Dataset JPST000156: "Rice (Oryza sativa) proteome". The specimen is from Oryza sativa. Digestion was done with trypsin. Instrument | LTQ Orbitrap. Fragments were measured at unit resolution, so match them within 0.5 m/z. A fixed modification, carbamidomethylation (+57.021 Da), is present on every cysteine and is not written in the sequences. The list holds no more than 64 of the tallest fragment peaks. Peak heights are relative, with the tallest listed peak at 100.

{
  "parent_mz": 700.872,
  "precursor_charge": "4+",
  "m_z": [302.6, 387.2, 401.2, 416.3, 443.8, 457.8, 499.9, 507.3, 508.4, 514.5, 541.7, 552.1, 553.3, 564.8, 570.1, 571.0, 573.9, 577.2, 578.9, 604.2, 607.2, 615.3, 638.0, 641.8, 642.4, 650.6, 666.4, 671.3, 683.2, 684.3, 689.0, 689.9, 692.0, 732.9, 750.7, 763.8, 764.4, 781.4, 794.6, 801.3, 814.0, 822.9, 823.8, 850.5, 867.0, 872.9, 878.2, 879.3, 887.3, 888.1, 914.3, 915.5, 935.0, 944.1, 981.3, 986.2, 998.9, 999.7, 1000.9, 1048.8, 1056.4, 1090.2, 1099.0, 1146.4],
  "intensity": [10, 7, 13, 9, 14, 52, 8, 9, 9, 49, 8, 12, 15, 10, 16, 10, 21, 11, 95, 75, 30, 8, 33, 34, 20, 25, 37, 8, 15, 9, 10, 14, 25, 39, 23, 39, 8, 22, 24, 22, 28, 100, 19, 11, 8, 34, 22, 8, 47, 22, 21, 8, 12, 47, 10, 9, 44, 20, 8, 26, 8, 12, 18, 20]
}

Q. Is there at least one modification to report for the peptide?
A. No.

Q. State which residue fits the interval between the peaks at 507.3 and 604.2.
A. Gap 96.9: proline (P), residue mass 97.1.

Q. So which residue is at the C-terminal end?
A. Residue: lysine (K).

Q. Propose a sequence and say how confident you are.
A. ALNEHHVLLEGSLLKPNMVTPGSESK
ID confidence: confident, 99%

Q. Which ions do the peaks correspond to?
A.
  507.3 y(5)
  604.2 y(6)
  302.6 y(6)++
  1146.4 y(11)
  573.9 y(11)++
  638.0 y(12)++
  794.6 y(15)++
  822.9 y(16)++
  887.3 y(17)++
  944.1 y(18)++
  1000.9 y(19)++
  872.9 y(24)+++
  801.3 b(7)
  401.2 b(7)++
  914.3 b(8)
  457.8 b(8)++
  514.5 b(9)++
  578.9 b(10)++
  763.8 b(14)++
  998.9 b(18)++
  666.4 b(18)+++
  1048.8 b(19)++
  1099.0 b(20)++
  1090.2 b(20)-H2O++
  915.5 b(8) isotope